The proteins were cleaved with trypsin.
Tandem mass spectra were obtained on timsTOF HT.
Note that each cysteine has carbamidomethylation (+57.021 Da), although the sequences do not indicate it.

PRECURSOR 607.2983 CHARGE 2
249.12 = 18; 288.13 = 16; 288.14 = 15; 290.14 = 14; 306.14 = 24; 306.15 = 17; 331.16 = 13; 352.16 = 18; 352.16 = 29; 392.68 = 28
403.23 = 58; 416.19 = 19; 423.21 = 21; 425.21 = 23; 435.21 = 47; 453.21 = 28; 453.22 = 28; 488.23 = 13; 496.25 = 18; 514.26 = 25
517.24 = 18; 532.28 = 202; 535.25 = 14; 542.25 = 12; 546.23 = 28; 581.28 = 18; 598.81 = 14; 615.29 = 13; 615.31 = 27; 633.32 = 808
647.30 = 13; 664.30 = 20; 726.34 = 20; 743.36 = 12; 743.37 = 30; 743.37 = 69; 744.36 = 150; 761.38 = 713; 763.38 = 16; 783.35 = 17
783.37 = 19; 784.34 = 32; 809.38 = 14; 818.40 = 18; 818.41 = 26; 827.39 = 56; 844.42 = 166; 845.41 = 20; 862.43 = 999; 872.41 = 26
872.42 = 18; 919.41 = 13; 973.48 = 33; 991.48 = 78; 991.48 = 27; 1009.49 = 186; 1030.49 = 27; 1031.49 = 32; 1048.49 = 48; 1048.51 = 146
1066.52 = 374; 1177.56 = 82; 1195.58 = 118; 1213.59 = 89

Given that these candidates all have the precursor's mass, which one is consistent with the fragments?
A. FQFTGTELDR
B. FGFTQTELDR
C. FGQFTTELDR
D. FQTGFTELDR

Option: B; peptide: FGFTQTELDR. Matched b and y ions stand at 7 for A, 11 for B, 7 for C and 6 for D.

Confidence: 0.99
Fragment ions:
- 249.12: internal FT
- 288.13: internal GFT-18
- 290.14: y2
- 306.15: internal GFT
- 331.16: internal TQT
- 352.16: b3
- 403.23: y3
- 423.21: y7-17(2+)
- 435.21: b4-18
- 453.21: b4
- 514.26: y4-18
- 532.28: y4
- 581.28: b5
- 615.31: y5-18
- 633.32: y5
- 743.37: y6-18
- 744.36: y6-17
- 761.38: y6
- 844.42: y7-18
- 845.41: y7-17
- 862.43: y7
- 991.48: y8-18
- 1009.49: y8
- 1048.51: y9-18
- 1066.52: y9
- 1213.59: p